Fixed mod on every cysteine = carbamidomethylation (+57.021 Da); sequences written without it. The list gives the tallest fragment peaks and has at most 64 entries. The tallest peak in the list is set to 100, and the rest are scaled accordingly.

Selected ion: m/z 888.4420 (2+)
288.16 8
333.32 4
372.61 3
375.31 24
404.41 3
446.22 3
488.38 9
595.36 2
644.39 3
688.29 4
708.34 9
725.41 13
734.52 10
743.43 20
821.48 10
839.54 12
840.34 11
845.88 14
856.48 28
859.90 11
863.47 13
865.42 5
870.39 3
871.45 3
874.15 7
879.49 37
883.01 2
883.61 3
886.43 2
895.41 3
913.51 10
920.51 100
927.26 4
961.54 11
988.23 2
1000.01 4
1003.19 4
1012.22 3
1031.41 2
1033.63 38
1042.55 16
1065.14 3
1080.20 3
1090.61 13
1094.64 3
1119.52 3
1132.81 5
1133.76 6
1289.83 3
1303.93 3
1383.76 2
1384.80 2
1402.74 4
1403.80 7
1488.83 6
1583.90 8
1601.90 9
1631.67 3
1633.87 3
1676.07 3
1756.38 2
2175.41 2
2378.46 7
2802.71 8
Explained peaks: 288.16 y2; 375.31 y3; 488.38 y4; 644.39 b6; 725.41 b7-H2O; 734.52 y6; 743.43 b7; 839.54 b8-NH3; 856.48 b8; 863.47 y7; 879.49 parent-H2O++; 895.41 b9-H2O; 913.51 b9; 920.51 y8; 1033.63 y9; 1042.55 b10; 1132.81 y10; 1383.76 b13-H2O; 1488.83 b14; 1583.90 b15-H2O; 1601.90 b15
Candidate: ITNDSLVIGEDMLSIR
Estimated confidence: confident, 99%
Modifications: none | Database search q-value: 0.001 | Protein match: Cadherin domain-containing protein, DUF4347 (dnm_038860, A0A975BLU0) | Protein's organism: Desulfonema magnum | Measured neutral mass: 1774.869 Da | Order not shown by the fragments: I1-L6, D11-M12

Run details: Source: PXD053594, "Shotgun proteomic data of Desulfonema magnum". The sample material stems from Desulfonema magnum str. Montpellier. The study asks how the sulfate-reducing Desulfobacteraceae family achieves its broad substrate range, using proteogenomics of six representative species grown on many substrates. This dataset holds shotgun proteomes of Desulfonema magnum cells grown with different single organic substrates (aliphatic acids and aromatic compounds), one run per substrate here. Experimental condition: material: cells; medium: succinate; extract: whole-cell lysate, in-solution tryptic digest (shotgun). The enzyme used for digestion was trypsin. MS instrument: Bruker Daltonics amaZon series. Fragments were measured at unit resolution, so match them within 0.5 m/z.